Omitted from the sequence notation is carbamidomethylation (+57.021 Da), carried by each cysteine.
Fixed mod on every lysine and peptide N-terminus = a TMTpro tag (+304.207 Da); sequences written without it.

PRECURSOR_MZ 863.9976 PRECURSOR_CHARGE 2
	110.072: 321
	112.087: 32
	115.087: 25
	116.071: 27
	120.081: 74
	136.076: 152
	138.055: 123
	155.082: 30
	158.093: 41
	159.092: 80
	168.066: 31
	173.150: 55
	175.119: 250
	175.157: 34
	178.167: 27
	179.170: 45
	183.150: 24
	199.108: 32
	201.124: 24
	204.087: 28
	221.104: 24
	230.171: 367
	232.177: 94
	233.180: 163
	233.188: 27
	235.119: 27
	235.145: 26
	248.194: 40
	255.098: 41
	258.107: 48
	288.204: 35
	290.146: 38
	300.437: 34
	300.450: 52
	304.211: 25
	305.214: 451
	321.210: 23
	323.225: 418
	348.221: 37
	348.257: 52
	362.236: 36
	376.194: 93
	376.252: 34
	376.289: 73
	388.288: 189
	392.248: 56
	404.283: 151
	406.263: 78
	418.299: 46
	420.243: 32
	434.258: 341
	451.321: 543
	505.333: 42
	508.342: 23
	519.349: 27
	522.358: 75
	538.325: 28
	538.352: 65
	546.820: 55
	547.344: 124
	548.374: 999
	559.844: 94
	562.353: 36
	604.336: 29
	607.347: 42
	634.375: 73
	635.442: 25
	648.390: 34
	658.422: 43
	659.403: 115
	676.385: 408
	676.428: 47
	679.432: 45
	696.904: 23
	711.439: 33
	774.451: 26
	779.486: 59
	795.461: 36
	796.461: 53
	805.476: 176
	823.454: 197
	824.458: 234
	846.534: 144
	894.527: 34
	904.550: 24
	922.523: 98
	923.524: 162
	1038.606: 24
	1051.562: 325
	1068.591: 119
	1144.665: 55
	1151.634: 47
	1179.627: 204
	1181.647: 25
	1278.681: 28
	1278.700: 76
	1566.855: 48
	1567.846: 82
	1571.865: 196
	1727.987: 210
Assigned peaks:
m/z 451.321: y1
m/z 548.374: y2
m/z 676.428: y3
m/z 805.476: y4
m/z 904.550: y5
m/z 434.258: b1
m/z 547.344: b2
m/z 676.385: b3
m/z 823.454: b4
m/z 922.523: b5
m/z 1051.562: b6
m/z 1179.627: b7
m/z 658.422: y3-H2O
m/z 659.403: y3-NH3
m/z 406.263: a1
m/z 519.349: a2
m/z 648.390: a3
m/z 795.461: a4
m/z 894.527: a5
m/z 1151.634: a7
m/z 120.081: immonium F
m/z 305.214: cleaved tag
Proposed peptides: {"ELEFVEQPK": "near certain, 99%"}
PTMs: only the fixed ones
Molecular formula: C67[13C]14H129N13[15N]4O23
Calculated mass: 1725.9798 Da
Mass error: +0.5 ppm
Share of listed intensity explained: 43%
Backbone bonds with an ion: 8 of 8
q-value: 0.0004
From protein: Coiled-coil domain-containing protein 141 (CCDC141, Q6ZP82)
Protein positions: 807-815
Protein's organism: Homo sapiens
Measured neutral mass: 1725.981 Da

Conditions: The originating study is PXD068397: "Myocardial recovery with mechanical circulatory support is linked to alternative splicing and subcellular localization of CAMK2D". The sample derives from Homo sapiens. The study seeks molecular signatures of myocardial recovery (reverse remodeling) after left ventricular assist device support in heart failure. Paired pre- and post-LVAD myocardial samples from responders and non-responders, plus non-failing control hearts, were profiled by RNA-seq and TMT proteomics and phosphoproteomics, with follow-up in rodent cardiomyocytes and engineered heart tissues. Proteolytic enzyme: trypsin. What were the spectra measured on? Q Exactive HF-X. Multiply charged fragments may be listed at their singly charged m/z, since the data were charge-deconvoluted.